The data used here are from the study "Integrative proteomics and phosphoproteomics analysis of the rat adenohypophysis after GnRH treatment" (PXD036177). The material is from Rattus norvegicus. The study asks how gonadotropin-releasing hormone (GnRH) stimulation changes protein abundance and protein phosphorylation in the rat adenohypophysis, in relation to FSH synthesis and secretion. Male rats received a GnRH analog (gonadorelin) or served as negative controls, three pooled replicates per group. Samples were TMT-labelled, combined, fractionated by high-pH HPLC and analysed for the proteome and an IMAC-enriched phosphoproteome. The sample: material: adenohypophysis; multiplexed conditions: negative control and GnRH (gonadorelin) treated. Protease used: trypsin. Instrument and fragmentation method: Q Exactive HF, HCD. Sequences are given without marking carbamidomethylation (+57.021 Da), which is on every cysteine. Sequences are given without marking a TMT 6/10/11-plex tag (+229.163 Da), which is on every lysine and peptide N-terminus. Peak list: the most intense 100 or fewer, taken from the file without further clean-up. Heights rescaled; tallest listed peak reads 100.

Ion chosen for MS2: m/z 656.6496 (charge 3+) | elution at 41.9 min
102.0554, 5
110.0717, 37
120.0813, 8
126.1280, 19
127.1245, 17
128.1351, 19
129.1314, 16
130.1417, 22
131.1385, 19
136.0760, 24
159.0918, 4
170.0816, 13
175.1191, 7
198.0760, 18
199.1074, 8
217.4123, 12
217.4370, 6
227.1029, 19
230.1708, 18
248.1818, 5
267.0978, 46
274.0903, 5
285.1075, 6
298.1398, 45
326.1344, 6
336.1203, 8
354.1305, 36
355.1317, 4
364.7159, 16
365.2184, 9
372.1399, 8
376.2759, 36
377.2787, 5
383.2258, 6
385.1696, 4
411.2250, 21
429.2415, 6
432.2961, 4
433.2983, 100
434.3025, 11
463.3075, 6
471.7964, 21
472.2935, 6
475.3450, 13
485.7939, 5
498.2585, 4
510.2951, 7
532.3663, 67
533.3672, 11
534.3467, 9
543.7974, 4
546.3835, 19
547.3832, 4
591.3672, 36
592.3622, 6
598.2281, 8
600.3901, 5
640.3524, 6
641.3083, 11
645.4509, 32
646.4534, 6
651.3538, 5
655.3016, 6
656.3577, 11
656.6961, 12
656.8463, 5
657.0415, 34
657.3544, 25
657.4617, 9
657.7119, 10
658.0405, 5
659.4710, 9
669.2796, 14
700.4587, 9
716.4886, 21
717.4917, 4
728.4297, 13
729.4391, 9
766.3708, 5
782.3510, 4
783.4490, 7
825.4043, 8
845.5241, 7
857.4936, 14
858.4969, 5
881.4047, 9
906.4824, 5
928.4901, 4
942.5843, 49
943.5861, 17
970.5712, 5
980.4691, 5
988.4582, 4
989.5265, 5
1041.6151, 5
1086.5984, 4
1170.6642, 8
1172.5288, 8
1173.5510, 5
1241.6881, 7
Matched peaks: 175.1191 y1 | 651.3538 y5 | 766.3708 y6 | 881.4047 y7 | 980.4691 y8 | 825.4043 b5 | 988.4582 b6 | 641.3083 a3 | 102.0554 imm E | 120.0813 imm F | 136.0760 imm Y | 230.1708 tag ion | 126.1280 tag reporter | 127.1245 tag reporter | 128.1351 tag reporter | 129.1314 tag reporter | 130.1417 tag reporter | 131.1385 tag reporter
Sequence: YM[+15.9949]EVGYVDDTEFVR, 90%
Mods: oxidation on M2
Theoretical neutral mass: 1966.9185 Da
Share of listed intensity explained: 16%
Bonds covered: 6 of 13
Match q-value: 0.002
Measured neutral mass: 1966.927 Da
Stretches of unproven order: Y1-G5, T10-V13
Further peaks fit a co-eluting peptide: VGTLEQLAEAHGASK (3+, m/z 657.05): 376.2759 y1 | 463.3075 y2 | 534.3467 y3 | 591.3672 y4 | 600.3901 b4 | 728.4297 y5 | 729.4391 b5 | 857.4936 b6 | 970.5712 b7 | 1041.6151 b8 | 1170.6642 b9 | 1241.6881 b10